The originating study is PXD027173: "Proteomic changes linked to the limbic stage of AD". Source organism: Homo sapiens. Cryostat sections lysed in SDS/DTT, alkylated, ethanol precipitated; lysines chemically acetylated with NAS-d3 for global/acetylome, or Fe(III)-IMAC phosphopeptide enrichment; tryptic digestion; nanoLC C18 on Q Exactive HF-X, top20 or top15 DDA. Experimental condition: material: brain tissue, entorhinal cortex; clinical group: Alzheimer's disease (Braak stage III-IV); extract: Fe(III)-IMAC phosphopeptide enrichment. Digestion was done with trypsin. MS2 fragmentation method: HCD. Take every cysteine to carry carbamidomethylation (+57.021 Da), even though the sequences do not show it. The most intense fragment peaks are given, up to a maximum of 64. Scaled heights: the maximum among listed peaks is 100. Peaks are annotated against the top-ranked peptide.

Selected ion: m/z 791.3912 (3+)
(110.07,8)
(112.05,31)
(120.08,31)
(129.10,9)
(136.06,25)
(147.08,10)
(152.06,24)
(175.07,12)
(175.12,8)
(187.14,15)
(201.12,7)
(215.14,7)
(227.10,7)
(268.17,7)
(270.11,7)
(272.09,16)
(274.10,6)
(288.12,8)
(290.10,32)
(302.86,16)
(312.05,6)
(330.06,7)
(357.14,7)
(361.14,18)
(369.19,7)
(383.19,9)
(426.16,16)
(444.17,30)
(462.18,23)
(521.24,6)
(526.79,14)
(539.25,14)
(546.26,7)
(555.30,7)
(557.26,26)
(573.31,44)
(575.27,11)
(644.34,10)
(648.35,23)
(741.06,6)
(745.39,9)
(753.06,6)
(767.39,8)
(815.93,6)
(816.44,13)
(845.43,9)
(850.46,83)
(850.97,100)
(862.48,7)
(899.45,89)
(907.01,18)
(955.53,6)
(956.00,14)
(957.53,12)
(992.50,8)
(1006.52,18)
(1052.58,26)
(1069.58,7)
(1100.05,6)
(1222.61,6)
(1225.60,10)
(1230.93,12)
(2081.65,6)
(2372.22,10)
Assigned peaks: y1-H2O at 129.10, a2 at 147.08, b2 at 175.07, int TL-CO at 187.14, int TL at 215.14, int DAT-H2O at 270.11, b3-H2O at 272.09, int SDA at 274.10, int DAT at 288.12, b3 at 290.10, b4 at 361.14, int PDR at 369.19, b5-H2O at 444.17, b5 at 462.18, y10++ at 526.79, y5-H2O at 555.30, b6-H2O at 557.26, y5 at 573.31, b6 at 575.27, y6 at 644.34, y7 at 745.39, b16-H3PO4++ at 815.93, y16-H3PO4++ at 850.46, y16-H3PO4++ 13C at 850.97, y16++ at 899.45, y17-H3PO4++ at 907.01, y9 at 955.53, y17++ at 956.00, y18-H3PO4++ at 957.53, y18++ at 1006.52, y10 at 1052.58, b12-H3PO4 at 1222.61
Matches:
* SSDATLPDRPLS[+79.9663]PPLTAPPTMK, 90%
PTMs: phosphorylation on S12; Formula: C100H167N26O36PS; Mass error: +1.0 ppm; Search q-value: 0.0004; Measured neutral mass: 2371.152 Da; Cleavage: one end was not made by the enzyme